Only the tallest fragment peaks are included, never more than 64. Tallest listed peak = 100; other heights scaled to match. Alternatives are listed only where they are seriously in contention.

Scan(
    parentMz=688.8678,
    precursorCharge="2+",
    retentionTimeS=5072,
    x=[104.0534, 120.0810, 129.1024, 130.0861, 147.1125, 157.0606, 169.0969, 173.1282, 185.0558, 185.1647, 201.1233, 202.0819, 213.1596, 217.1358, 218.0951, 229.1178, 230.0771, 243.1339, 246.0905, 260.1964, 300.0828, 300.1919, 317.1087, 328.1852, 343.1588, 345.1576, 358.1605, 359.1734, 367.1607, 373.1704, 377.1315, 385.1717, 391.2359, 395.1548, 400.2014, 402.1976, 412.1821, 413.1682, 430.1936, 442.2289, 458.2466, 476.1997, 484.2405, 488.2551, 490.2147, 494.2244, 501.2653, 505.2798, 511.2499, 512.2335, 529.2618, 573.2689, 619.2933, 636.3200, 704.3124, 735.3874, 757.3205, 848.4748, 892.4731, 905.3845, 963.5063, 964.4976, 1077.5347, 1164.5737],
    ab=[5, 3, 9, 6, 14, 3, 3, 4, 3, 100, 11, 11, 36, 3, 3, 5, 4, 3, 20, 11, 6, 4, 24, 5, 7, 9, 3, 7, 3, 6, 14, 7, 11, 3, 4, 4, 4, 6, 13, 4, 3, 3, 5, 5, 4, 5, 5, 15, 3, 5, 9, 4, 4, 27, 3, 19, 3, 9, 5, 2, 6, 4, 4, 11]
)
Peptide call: VLSNDLVMNMLK
Reliability: 99%
Alternatives: none in contention
Modifications: none | Precursor error: +0.5 ppm | Share of listed intensity explained: 83% | Precursor neutral mass: 1375.721 Da
Identified fragments:
104.0534,Imm-M
129.1024,y1-H2O
130.0861,y1-NH3
147.1125,y1
173.1282,LS-CO internal
185.1647,a2
201.1233,LS internal
202.0819,SN internal
213.1596,b2
218.0951,MN-CO internal
229.1178,DL internal
230.0771,ND internal
246.0905,MN internal
260.1964,y2
300.1919,b3
317.1087,SND internal
328.1852,DLV internal
343.1588,NDL internal
345.1576,VMN internal
359.1734,NML internal
377.1315,MNM internal
391.2359,y3
430.1936,LSND internal
442.2289,NDLV internal
476.1997,VMNM internal
488.2551,y4-NH3
490.2147,MNML internal
501.2653,a5
505.2798,y4
511.2499,b5-H2O
512.2335,b5-NH3
529.2618,b5
619.2933,y5-NH3
636.3200,y5
735.3874,y6
848.4748,y7
963.5063,y8
1077.5347,y9
1164.5737,y10

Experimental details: The sample comes from Homo sapiens. Experimental condition: material: primary macrophages; treatment: influenza A virus infection (H3N2 Udorn); time: 6 h; extract: phosphopeptide enrichment (iron affinity); method: Q Exactive positive DDA top10 HCD, 110 min gradient. Fragmentation type: HCD.